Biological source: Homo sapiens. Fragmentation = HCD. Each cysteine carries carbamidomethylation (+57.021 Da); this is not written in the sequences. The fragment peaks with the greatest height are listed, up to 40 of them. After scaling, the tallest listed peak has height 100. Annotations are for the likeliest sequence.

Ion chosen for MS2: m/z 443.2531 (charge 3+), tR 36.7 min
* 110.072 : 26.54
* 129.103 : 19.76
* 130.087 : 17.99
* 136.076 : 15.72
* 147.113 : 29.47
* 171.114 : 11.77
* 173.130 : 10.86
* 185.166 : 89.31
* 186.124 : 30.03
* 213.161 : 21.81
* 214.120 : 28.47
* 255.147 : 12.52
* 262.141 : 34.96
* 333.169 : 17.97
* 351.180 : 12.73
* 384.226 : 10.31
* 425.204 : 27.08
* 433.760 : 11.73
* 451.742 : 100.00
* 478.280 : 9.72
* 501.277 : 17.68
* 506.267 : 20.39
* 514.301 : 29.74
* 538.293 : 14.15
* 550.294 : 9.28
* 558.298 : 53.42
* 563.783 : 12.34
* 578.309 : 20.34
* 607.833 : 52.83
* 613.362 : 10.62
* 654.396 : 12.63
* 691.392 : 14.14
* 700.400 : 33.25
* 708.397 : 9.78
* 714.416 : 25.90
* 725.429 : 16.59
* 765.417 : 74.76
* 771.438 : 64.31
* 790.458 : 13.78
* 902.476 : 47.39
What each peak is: y1+ 147.113, y2+ 262.141, y3+ 425.204, y4+ 538.293, y6+ 708.397, y7+ 765.417, y8+ 902.476, y8++ 451.742, y9++ 501.277, y10++ 558.298, y11++ 607.833, b2+ 213.161, b7+ 691.392, b8+ 790.458, y1-H2O+ 129.103, y1-NH3+ 130.087, a2+ 185.166, int. AV 171.114, int. VN-CO 186.124, int. VN 214.120, int. NVH 351.180, immonium H 110.072, immonium Y 136.076
Assignment: LVNVHGAVLYDK
P(correct): 99%
Not ruled out: none close
PTMs: none; Precursor error: +5.9 ppm; Explained intensity: 70%; Bonds covered: 11 of 11; Source protein: Interferon-stimulated gene 20 kDa protein (ISG20, Q96AZ6); Location: 30-41; Organism: Homo sapiens; Stretches of unproven order: none